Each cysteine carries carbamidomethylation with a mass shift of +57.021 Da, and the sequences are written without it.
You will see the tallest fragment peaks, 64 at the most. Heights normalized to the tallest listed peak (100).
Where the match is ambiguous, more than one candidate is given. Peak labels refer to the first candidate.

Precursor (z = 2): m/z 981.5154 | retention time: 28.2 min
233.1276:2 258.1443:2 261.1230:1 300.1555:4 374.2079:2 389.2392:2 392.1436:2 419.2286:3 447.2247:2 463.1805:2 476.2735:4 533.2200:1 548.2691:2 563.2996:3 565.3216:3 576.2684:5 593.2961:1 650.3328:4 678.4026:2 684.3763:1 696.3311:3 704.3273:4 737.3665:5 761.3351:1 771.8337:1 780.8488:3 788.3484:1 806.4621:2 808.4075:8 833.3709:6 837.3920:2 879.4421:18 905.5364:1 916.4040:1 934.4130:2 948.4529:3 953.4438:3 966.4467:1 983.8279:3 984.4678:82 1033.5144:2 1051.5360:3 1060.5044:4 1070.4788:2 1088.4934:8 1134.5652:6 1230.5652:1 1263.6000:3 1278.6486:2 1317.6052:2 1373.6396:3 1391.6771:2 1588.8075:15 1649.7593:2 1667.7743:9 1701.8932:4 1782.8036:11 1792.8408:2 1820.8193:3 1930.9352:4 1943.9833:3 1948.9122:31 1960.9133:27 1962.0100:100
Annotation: 233.1276: a2; 261.1230: b2; 374.2079: b3; 565.3216: y5; 678.4026: y6; 684.3763: b6; 737.3665: y13-H2O^2; 806.4621: y7; 905.5364: y8; 1278.6486: y11; 1588.8075: y14; 1701.8932: y15; 1962.0100: p
Best hit: PYLPNVDEEVQIGHVPR [0.85]
Modified residues: none
Elemental formula: C88H136N24O27
Monoisotopic mass: 1961.0007 Da
Explained intensity: 31%
Cleavages seen: 7 of 16
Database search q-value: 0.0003
Neutral mass: 1961.016 Da
Stretches of unproven order: P1-Y2, P4-V6, D7-E9, G13-R17

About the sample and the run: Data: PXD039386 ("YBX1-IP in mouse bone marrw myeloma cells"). The analysed material came from Mus musculus. Experimental condition: material: bone marrow myeloma cells; treatment: immunoprecipitation with anti-YBX1 antibody; extract: YBX1 immunoprecipitate, in-gel trypsin digest. Digestion was done with trypsin. Mass spectrometer: Q Exactive HF. Fragmentation method: CID.